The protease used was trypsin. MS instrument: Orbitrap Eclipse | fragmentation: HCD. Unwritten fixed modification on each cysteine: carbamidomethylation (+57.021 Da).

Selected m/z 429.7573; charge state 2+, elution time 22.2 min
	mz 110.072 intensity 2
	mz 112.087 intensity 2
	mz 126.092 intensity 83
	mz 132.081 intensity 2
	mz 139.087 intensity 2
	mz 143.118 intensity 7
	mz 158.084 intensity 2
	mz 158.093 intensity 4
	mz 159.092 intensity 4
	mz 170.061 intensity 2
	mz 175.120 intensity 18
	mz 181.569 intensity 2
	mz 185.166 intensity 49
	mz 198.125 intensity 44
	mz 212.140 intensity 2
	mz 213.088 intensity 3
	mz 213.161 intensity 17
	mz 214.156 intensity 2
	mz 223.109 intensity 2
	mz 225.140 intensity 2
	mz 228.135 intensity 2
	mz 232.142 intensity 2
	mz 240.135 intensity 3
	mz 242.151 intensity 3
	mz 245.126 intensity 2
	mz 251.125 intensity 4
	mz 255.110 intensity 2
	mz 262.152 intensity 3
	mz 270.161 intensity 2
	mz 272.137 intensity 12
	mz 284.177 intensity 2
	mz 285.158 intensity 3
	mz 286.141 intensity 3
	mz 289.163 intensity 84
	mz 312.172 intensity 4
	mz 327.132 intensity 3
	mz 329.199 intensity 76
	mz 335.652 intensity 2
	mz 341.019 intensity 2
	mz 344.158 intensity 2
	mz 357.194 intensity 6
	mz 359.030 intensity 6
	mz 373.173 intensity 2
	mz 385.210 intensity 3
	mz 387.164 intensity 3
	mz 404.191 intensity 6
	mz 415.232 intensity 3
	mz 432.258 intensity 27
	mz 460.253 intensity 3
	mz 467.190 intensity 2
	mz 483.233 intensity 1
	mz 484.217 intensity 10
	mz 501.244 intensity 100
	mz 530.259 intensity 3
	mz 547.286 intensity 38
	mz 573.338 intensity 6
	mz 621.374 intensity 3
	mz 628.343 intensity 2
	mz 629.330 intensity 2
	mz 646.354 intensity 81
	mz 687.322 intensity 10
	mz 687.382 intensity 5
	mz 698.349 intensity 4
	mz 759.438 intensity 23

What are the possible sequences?
VLVDK[Acetyl]SR (99%)

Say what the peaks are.
112.09 imm(R-NH3); 126.09 imm(K(ac)-NH3); 143.12 imm(K(ac)); 158.09 y1-NH3; 175.12 y1; 185.17 a2; 213.16 b2; 245.13 y2-NH3; 262.15 y2; 373.17 int DK[Acetyl]S; 385.21 int VDK[Acetyl]; 415.23 y3-NH3; 432.26 y3; 530.26 y4-NH3; 547.29 y4; 628.34 y5-H2O; 629.33 y5-NH3; 646.35 y5; 759.44 y6

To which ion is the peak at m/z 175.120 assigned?
The ion at m/z 175.120 is y1, corresponding to the last residue (R), charge 1+.

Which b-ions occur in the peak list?
b2.

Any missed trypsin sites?
No site was missed.

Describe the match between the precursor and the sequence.
The deviation from the calculated m/z of 429.7558 is +3.5 ppm.